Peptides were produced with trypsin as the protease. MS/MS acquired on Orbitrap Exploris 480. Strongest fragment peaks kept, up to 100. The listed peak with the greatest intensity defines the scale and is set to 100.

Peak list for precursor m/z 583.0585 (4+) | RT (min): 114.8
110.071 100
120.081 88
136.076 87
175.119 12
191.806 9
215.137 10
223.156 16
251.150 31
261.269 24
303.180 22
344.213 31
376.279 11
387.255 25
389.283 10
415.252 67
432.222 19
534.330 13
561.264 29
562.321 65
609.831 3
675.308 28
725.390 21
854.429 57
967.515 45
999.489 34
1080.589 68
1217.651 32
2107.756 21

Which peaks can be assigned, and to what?
175.119 is y1; 303.180 is y2; 432.222 is y3; 561.264 is y4; 675.308 is y5; 999.489 is y8; 344.213 is b1; 415.252 is b2; 562.321 is b3; 725.390 is b4; 854.429 is b5; 967.515 is b6; 1080.589 is b7; 1217.651 is b8; 387.255 is a2; 534.330 is a3; 223.156 is int. LH-28; 251.150 is int. LH; 110.071 is Imm-H; 120.081 is Imm-F; 136.076 is Imm-Y

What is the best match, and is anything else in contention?
#1 (tmt)-NAFYEILHLPNLNEEQR, 99%

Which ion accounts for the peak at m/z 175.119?
It is y1 at m/z 175.119: the last residue (R), charge 1+.

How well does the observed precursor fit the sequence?
The error is -0.7 ppm, given a calculated m/z of 583.0589.

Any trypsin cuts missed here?
Missed cleavages: none.

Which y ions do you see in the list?
y1, y2, y3, y4, y5 and y8.